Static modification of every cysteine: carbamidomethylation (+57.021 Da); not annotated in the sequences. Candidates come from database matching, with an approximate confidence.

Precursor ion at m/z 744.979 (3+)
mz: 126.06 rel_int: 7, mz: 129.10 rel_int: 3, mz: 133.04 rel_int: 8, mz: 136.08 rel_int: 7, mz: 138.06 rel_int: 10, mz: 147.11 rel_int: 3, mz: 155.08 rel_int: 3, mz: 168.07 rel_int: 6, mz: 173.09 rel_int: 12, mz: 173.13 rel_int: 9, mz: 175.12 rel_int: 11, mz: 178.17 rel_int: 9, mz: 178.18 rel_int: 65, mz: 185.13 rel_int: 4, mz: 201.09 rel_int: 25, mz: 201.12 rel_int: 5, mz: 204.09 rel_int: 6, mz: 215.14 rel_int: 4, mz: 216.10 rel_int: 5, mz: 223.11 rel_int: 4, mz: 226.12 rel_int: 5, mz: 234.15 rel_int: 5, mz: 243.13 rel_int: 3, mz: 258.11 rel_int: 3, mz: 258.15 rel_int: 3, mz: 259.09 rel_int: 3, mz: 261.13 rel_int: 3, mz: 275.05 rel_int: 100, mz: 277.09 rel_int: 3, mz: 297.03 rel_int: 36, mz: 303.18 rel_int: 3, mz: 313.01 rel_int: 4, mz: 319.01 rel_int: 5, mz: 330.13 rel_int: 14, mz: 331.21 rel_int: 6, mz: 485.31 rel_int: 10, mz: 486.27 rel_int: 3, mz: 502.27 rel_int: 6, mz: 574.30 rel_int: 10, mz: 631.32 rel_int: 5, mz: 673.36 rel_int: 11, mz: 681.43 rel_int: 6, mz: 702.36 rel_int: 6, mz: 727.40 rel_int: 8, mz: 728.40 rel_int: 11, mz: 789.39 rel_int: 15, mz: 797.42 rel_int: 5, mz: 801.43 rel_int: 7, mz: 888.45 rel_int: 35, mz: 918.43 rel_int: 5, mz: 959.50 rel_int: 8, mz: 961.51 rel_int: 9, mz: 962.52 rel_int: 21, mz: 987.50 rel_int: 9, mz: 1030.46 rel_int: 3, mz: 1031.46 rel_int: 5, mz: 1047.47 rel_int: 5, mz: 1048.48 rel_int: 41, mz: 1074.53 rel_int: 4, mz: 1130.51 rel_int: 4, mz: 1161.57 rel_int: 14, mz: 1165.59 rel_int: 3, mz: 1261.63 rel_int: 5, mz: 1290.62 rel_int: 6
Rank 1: YSCGDQNTLM[+15.9949]EESAEQAQR (confidence 90%)
Molecular formula: C87H137N27O38S2; Theoretical neutral mass: 2231.9059 Da; Observed mass: 2231.915 Da; Cleavage: one end was not made by the enzyme; Order not shown by the fragments: Y1-M10, Q16-A17
Fragment annotation:
789.39: y7
175.12: y1
133.04: imm(C(cam))
136.08: imm(Y)
702.36: y6
502.27: y4
1047.47: y9
918.43: y8
631.32: y5
1130.51: y10-CH4SO
223.11: a2
303.18: y2

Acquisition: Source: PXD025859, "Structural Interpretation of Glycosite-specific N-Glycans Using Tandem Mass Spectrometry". Sample conditions: organism: Mus musculus; material: brain; treatment: fucosidase. Digested with trypsin. Acquisition: HCD on Orbitrap Fusion Lumos.